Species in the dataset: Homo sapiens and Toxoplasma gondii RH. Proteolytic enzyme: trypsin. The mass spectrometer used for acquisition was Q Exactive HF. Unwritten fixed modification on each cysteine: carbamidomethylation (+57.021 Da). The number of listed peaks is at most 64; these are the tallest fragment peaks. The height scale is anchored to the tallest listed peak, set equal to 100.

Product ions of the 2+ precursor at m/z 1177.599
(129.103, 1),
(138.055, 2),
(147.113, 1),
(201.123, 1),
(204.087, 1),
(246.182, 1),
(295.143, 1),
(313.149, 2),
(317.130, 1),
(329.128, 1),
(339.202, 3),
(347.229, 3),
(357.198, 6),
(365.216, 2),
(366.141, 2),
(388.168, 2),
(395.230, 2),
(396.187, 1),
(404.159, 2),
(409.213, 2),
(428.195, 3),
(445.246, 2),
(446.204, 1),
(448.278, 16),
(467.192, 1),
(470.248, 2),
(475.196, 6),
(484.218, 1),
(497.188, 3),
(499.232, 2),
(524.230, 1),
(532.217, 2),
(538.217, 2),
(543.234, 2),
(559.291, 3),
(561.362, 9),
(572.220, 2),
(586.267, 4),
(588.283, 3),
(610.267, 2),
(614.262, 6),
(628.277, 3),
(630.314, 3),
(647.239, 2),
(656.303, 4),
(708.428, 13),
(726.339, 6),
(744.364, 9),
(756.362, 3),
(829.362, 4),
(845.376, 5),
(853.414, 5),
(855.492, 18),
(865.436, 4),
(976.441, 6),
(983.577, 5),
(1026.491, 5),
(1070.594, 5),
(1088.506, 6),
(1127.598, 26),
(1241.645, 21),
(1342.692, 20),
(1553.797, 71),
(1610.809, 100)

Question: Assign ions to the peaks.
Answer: 147.113: y1 +K; 246.182: y2 +V; 347.229: y3 +T; 448.278: y4 +T; 561.362: y5 +I; 708.428: y6 +F; 855.492: y7 +F; 1070.594: y9 +SQ; 1127.598: y10 +G; 1241.645: y11 +N; 1342.692: y12 +T; 1553.797: y14 +PN; 1610.809: y15 +G; 559.291: b6; 744.364: b8 +NA; 339.202: b4-H2O; 470.248: b5-H2O; 656.303: b7-NH3; 129.103: a2; 201.123: int. IS; 295.143: int. FF; 313.149: int. PNT; 404.159: int. SMAN

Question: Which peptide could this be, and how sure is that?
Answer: GVISMANAGPNTNGSQFFITTVK
Confidence in the match: 0.99

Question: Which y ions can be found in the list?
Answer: y1, y2, y3, y4, y5, y6, y7, y9, y10, y11, y12, y14 and y15.

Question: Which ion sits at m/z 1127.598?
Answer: m/z 1127.598, ion y10, the last 10 residues (GSQFFITTVK), charge 1+.

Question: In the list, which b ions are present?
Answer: b6 and b8.

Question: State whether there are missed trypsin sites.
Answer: There are none.